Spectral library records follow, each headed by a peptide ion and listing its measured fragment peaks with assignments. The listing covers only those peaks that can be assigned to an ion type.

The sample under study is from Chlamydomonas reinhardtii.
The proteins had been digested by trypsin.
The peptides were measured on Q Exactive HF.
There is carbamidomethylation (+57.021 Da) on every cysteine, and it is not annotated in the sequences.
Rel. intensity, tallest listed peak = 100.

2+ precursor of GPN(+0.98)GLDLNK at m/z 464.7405
(774.400, 100) y(7)
(659.373, 32) y(6)
(489.269, 19) y(4)
(129.103, 17) y(1)-H2O
(436.231, 16) y(8) 2+
(127.087, 15) a(2)
(147.113, 14) y(1)
(756.390, 13) y(7)-H2O
(261.156, 12) y(2)
(401.167, 12) int. N(+0.98)GLD
(498.218, 10) int. PN(+0.98)GLD
(155.082, 7) b(2)
(130.087, 7) y(1)-NH3
(286.141, 6) int. N(+0.98)GL
(270.109, 2) b(3)
Probability: 0.99

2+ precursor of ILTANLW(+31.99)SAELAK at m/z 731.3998
(1063.534, 100) y(9)
(836.414, 80) y(7)
(1235.638, 67) y(11)
(618.344, 58) y(6)
(199.181, 45) a(2)
(949.496, 37) y(8)
(227.176, 29) b(2)
(331.233, 18) y(3)
(531.316, 17) y(5)
(460.275, 15) y(4)
(218.150, 11) y(2)
(147.113, 10) y(1)
(310.213, 7) b(3)-H2O
(129.103, 7) y(1)-H2O
(130.086, 5) y(1)-NH3
(200.140, 5) y(2)-H2O
(328.223, 4) b(3)
Probability: 0.90

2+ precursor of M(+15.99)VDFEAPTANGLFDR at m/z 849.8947
(990.501, 100) y(9)
(1061.536, 58) y(10)
(1452.664, 36) y(13)
(1337.639, 28) y(12)
(1190.571, 25) y(11)
(362.138, 10) b(3)
(972.494, 6) y(9)-H2O
(219.116, 6) a(2)
(1172.575, 4) y(11)-H2O
(792.406, 4) y(7)
(247.111, 4) b(2)
(893.451, 3) y(8)
(175.119, 3) y(1)
(721.367, 2) y(6)
(607.319, 2) y(5)
(463.182, 1) int. DFEA
(298.139, 1) b(3)-CH4SO
(235.108, 1) int. DF-CO
(263.103, 1) int. DF
(437.215, 1) y(3)
Probability: 0.99